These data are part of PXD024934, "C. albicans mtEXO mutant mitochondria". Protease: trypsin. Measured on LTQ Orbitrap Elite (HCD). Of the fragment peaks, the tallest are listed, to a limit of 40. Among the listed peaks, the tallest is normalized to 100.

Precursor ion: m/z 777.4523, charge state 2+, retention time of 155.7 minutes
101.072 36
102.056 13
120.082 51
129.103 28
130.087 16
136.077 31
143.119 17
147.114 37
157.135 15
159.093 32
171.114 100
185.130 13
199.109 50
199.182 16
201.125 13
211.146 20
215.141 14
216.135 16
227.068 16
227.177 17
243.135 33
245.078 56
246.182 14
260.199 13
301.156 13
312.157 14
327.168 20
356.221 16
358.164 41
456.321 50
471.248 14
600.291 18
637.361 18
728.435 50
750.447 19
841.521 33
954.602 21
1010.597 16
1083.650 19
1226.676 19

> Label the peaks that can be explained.
y1 +K at 147.11, y2 +V at 246.18, y4 +PL at 456.32, y7 +GNT at 728.44, y8 +I at 841.52, y9 +L at 954.60, y10 +E at 1083.65, b2 +ED at 245.08, b3 +I at 358.16, b4 +L at 471.25, b5 +E at 600.29, y1-H2O at 129.10, y1-NH3 at 130.09, b2-H2O at 227.07, a1 at 102.06, int ILE at 356.22

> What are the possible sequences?
EDILELIGNTPLVK
Est. probability: 0.90

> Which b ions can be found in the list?
b2, b3, b4 and b5.

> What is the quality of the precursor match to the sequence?
A theoretical m/z of 777.4429 puts the error at +12.1 ppm.